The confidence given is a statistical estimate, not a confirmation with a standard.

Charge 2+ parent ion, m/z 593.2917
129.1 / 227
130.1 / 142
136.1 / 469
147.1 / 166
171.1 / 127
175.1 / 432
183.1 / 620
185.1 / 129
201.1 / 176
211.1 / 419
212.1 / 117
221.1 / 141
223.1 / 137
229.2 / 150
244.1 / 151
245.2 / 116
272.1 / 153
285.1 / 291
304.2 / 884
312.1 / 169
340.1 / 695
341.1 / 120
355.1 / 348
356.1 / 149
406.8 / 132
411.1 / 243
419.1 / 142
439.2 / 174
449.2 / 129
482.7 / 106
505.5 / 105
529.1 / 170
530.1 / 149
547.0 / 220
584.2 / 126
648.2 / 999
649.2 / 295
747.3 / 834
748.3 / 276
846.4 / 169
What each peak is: 175.1 -> y1 | 183.1 -> a2 | 211.1 -> b2 | 304.2 -> y2 | 312.1 -> a3 | 340.1 -> b3 | 411.1 -> a4 | 419.1 -> y3 | 439.2 -> b4 | 584.2 -> p-H2O^2 | 648.2 -> y5 | 649.2 -> y5 iso1 | 747.3 -> y6 | 748.3 -> y6 iso1 | 846.4 -> y7
Shortlist: {"[-17.0265]-QVEVVTQDER": 0.99}
Elemental formula: C49H80N14O20
Calculated mass: 1184.5673 Da
Mass error: +1.3 ppm
Explained intensity: 60%
Organism: Mus musculus

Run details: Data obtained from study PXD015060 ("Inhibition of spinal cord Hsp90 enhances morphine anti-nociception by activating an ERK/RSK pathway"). This sample is of Mus musculus origin. Experimental condition: material: spinal cord lysate; extract: SDS-PAGE gel slice, in-gel trypsin digest. The instrument used was Orbitrap Fusion Lumos. Fragments were measured at unit resolution, so match them within 0.5 m/z.